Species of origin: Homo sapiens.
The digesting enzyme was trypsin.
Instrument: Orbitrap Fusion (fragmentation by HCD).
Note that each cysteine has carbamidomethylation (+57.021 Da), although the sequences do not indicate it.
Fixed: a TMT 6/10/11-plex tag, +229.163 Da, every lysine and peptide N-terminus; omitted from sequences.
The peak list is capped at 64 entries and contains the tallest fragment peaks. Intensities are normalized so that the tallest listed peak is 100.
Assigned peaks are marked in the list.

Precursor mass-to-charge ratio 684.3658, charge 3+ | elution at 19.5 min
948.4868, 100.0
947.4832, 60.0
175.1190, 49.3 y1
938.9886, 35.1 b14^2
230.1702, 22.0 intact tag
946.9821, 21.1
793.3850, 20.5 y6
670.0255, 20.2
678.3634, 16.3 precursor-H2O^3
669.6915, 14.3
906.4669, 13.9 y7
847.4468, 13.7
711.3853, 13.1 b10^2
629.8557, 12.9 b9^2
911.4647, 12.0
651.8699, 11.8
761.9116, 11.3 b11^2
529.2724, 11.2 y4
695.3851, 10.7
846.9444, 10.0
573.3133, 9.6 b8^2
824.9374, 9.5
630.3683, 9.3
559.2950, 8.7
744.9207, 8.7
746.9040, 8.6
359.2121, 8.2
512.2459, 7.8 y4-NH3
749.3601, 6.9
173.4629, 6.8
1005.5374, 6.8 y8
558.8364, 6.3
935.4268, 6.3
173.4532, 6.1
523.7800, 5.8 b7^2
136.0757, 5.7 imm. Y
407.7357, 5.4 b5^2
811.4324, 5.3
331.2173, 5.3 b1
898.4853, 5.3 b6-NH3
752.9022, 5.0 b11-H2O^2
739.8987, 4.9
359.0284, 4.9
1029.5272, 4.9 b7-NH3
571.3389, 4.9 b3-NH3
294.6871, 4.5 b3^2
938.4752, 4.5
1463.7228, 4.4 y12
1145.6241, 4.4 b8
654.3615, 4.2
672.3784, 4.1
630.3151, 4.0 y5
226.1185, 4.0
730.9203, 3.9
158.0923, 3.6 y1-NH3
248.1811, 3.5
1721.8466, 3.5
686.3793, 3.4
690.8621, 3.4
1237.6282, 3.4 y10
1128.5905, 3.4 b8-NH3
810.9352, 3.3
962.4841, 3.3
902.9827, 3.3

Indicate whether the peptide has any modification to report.
No, there is none to report.

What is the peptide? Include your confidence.
TTRPETMVIYTPQER
ID confidence: very strong

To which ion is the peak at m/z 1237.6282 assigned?
That peak, m/z 1237.6282, is y10: the last 10 residues (TMVIYTPQER), charge 1+.

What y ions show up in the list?
y1, y4, y5, y6, y7, y8, y10 and y12.

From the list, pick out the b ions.
b1, b3, b5, b7, b8, b9, b10, b11 and b14.

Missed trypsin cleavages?
No missed cleavages.